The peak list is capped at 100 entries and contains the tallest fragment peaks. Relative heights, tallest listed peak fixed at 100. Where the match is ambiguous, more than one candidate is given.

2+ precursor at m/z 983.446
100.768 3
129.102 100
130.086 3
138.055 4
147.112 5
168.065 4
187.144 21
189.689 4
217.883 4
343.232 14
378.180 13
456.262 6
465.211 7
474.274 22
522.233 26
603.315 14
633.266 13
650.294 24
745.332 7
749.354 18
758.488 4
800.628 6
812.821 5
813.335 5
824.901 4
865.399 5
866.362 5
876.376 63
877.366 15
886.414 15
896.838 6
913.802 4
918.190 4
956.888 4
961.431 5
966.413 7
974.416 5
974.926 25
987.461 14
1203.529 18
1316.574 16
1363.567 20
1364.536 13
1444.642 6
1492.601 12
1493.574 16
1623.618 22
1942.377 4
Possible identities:
1. TLKMEC(cam)SETHVQGSC(cam)AK [very high]
Molecular formula: C78H132N24O29S3; Monoisotopic mass: 1964.8754 Da; Intensity explained: 76%; Protein: Leucine-rich repeat-containing protein 37B (LRRC37B, Q96QE4); Organism: Homo sapiens; Observed mass: 1964.877 Da
Peaks accounted for: 147.11 is y1 | 378.18 is y3 | 465.21 is y4 | 522.23 is y5 | 650.29 is y6 | 749.35 is y7 | 886.41 is y8 | 987.46 is y9 | 1203.53 is y11 | 1363.57 is y12 | 1492.60 is y13 | 876.38 is y15++ | 343.23 is b3 | 474.27 is b4 | 603.32 is b5 | 1316.57 is b11 | 1444.64 is b12 | 129.10 is y1-H2O | 130.09 is y1-NH3 | 633.27 is y6-NH3 | 456.26 is b4-H2O | 745.33 is b6-H2O | 866.36 is b15-NH3++ | 187.14 is a2 | 974.93 is precursor-NH3++

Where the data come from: The sample derives from Homo sapiens. Conditions of this sample: material: ejaculated spermatozoa. Digest: trypsin. The fragments were produced by HCD.